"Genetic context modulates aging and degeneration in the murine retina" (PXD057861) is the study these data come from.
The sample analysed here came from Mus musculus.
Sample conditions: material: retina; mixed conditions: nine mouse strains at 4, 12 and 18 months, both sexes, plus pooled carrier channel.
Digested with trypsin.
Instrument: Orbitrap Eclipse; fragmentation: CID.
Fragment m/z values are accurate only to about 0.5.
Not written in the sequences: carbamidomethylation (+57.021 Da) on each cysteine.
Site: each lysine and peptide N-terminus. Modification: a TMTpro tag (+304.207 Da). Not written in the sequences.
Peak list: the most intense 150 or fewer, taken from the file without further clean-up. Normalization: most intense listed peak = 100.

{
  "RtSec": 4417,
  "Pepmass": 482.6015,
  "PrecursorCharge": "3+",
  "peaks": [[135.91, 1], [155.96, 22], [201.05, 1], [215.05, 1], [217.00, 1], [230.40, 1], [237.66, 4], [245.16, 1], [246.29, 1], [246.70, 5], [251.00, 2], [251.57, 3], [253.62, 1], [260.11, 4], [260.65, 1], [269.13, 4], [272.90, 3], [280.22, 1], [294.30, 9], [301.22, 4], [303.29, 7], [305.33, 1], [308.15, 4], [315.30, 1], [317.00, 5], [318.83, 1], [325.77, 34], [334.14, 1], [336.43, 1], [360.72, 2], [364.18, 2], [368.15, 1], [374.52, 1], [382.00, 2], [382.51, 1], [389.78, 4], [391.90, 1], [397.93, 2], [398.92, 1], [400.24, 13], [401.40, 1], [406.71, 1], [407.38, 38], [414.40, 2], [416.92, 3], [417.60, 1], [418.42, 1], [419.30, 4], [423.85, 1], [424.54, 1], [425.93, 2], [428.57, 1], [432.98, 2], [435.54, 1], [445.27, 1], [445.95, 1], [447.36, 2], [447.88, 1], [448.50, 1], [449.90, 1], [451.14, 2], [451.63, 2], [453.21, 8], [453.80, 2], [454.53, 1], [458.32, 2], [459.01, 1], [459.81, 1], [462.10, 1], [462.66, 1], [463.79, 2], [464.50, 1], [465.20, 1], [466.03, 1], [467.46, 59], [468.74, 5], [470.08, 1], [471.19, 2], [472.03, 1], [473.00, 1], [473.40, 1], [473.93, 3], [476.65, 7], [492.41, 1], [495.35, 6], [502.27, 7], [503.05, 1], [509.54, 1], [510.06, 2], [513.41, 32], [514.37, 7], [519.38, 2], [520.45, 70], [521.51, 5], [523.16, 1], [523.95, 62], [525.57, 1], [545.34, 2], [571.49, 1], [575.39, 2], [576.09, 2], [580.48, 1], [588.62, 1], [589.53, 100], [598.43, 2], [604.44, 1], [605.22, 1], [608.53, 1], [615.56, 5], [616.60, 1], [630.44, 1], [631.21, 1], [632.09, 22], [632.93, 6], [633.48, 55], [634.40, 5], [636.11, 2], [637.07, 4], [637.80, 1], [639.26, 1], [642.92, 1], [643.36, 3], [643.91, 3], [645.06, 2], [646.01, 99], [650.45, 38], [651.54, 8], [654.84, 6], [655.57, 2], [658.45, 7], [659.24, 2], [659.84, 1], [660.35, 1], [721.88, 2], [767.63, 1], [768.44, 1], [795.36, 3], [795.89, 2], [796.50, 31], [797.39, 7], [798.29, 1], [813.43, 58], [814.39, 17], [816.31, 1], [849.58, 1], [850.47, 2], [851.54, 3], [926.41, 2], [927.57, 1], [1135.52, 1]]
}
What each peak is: 155.96 is y1, 269.13 is y2, 400.24 is y3, 513.41 is y4, 650.45 is y5, 325.77 is y5^2, 813.43 is y6, 407.38 is y6^2, 463.79 is y7^2, 419.30 is b1, 520.45 is b2, 633.48 is b3, 796.50 is b4, 467.46 is b5^2, 523.95 is b6^2, 589.53 is b7^2, 646.01 is b8^2, 401.40 is y3 iso1, 521.51 is b2 iso1, 634.40 is b3 iso1, 651.54 is y5 iso1, 797.39 is b4 iso1, 814.39 is y6 iso1
Interpretation: NTIYHLMLH [99%]
Modifications: only the fixed ones
Elemental formula: C60[13C]7H105N15[15N]2O16S
Precursor error: +0.4 ppm
Taxon: Mus musculus
Precursor neutral mass: 1444.783 Da